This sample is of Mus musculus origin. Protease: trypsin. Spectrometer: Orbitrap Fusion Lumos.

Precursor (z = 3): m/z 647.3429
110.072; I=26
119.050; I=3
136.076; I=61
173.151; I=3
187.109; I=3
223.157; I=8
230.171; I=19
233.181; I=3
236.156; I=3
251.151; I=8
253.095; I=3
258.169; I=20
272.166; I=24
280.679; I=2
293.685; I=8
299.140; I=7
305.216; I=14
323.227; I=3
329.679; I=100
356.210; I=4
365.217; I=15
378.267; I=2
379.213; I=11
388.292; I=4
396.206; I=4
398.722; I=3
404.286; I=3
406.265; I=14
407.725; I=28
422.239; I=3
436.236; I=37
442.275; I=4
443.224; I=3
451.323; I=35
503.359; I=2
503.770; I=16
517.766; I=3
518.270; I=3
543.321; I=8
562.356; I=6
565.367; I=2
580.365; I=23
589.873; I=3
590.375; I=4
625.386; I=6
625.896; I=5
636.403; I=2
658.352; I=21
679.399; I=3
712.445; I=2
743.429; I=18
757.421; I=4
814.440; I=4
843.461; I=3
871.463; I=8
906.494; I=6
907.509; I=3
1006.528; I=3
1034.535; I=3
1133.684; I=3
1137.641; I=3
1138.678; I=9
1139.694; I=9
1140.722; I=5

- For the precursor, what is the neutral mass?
  (m/z − 1.00728) × 3 = 1939.007 Da.

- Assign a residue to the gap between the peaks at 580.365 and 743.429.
  The match is tyrosine (Y): gap 163.064, residue mass 163.063.

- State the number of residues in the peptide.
  Peptide length = 11 residues.

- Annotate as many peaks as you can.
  {"451.32": "y_1 +K[+304.2071]", "580.37": "y_2 +E", "743.43": "y_3 +Y", "906.49": "y_4 +Y", "406.27": "b_1 +[+304.2071]-T", "543.32": "b_2 +H", "272.17": "b_2(2+)", "658.35": "b_3 +D", "329.68": "b_3(2+)", "757.42": "b_4 +V", "379.21": "b_4(2+)", "814.44": "b_5 +G", "407.73": "b_5(2+)", "871.46": "b_6 +G", "436.24": "b_6(2+)", "1034.54": "b_7 +Y", "517.77": "b_7(2+)", "562.36": "y_2-H2O", "398.72": "b_5-H2O(2+)", "378.27": "a_1", "1006.53": "a_7", "253.10": "int HD", "110.07": "Imm-H", "136.08": "Imm-Y", "305.22": "whole tag", "518.27": "b_7(2+) 13C"}

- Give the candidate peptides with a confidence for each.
  [+304.2071]-THDVGGYYYEK[+304.2071] [secure, 99%]

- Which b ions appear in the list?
  b1, b2, b3, b4, b5, b6 and b7.

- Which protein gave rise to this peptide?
  Microtubule-associated protein 1B (Map1b, P14873), residues 1894 to 1904.